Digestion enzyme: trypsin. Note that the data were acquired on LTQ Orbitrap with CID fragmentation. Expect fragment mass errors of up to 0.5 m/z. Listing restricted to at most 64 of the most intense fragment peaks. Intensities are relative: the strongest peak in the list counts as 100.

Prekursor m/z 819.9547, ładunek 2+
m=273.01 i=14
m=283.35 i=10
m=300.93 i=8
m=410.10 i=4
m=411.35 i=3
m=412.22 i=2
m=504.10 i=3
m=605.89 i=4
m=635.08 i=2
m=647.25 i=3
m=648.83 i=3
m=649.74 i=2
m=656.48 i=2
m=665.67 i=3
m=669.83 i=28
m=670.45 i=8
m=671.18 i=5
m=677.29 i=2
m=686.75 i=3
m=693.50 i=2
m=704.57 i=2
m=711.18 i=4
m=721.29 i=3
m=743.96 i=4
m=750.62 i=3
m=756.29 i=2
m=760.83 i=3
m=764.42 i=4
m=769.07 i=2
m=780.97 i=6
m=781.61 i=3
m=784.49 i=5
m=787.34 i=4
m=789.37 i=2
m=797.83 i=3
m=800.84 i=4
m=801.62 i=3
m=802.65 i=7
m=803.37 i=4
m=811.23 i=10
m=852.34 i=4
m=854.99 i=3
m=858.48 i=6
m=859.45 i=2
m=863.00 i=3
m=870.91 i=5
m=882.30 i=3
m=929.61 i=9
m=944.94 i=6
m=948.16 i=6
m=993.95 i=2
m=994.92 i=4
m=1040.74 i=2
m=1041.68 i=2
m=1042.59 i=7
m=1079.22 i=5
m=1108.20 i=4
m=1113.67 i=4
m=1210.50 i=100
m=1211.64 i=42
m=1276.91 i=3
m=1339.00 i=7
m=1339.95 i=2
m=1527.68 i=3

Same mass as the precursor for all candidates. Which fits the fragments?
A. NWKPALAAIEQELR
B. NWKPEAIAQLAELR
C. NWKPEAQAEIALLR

A. Compare the matched b and y ions: 12 for A, 7 for B and 6 for C.

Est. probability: 99%
Ion assignments: a2 at 273.01, b2-18 at 283.35, b2 at 300.93, y11^2 at 605.89, y12^2 at 669.83, b6-17 at 693.50, b7-17 at 764.42, y6 at 787.34, precursor-18^2 at 811.23, b8 at 852.34, y7 at 858.48, y7 13C at 859.45, y8 at 929.61, y9 at 1042.59, y10 at 1113.67, y11 at 1210.50, y11 13C at 1211.64